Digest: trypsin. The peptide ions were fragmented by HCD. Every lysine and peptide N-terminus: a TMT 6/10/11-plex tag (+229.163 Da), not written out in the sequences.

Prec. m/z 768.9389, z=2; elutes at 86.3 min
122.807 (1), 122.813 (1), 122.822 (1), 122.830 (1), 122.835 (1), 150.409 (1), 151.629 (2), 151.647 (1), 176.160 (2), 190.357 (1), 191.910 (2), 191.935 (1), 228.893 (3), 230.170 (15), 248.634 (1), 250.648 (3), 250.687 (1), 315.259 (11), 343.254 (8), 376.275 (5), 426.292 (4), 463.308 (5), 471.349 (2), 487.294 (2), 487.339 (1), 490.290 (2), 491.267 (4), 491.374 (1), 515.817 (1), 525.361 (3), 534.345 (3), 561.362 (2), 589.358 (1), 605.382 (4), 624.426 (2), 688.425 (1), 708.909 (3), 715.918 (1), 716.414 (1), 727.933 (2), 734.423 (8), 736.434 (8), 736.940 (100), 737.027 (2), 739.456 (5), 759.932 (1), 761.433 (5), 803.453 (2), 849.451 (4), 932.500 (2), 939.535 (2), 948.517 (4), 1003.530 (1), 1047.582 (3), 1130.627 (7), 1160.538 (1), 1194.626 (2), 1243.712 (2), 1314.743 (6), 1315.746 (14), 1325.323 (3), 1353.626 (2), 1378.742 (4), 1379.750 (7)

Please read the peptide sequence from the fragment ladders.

The 2+ precursor ion, m/z 768.9389, has neutral mass 1535.863 Da.

y ions in order from the C-terminus, measured from water plus a proton (19.018):
y1 376.275: +357.257 = K(+229.16)
y2 463.308: +87.033 = S
y3 534.345: +71.037 = A
y4 605.382: +71.037 = A
y5 734.423: +129.041 = E
y6 849.451: +115.028 = D
y7 948.517: +99.066 = V
y8 1047.582: +99.065 = V
y9 1194.626: +147.044 = M(+15.99)
From the end of the y ladder to the whole peptide (MH+): 342.24 = L/I with the terminal +229.16

Series: b; read from: N-terminus; start: a proton (1.007):
b1 343.254: +342.247 = L/I with the terminal +229.16
b2 490.290: +147.036 = M(+15.99)
b3 589.358: +99.068 = V
b4 688.425: +99.067 = V
b5 803.453: +115.028 = D
b6 932.500: +129.047 = E
b7 1003.530: +71.030 = A
Going from the last b ion to the whole peptide (MH+ minus water): 515.33 = a gap (residues unknown)

matched_peptide = IM(+15.99)VVDEAASK; calculated_mass = 1535.863 Da. The mass differences alone cannot distinguish L from I.

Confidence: 0.99
Ion assignments:
* 230.170 = whole tag
* 315.259 = a1+
* 343.254 = b1+
* 376.275 = y1+
* 426.292 = b2-CH4SO+
* 463.308 = y2+
* 490.290 = b2+
* 525.361 = b3-CH4SO+
* 534.345 = y3+
* 561.362 = a3+
* 589.358 = b3+
* 605.382 = y4+
* 624.426 = b4-CH4SO+
* 688.425 = b4+
* 716.414 = y5-H2O+
* 734.423 = y5+
* 736.940 = precursor-CH4SO++
* 739.456 = b5-CH4SO+
* 759.932 = precursor-H2O++
* 803.453 = b5+
* 849.451 = y6+
* 932.500 = b6+
* 939.535 = b7-CH4SO+
* 948.517 = y7+
* 1003.530 = b7+
* 1047.582 = y8+
* 1130.627 = y9-CH4SO+
* 1194.626 = y9+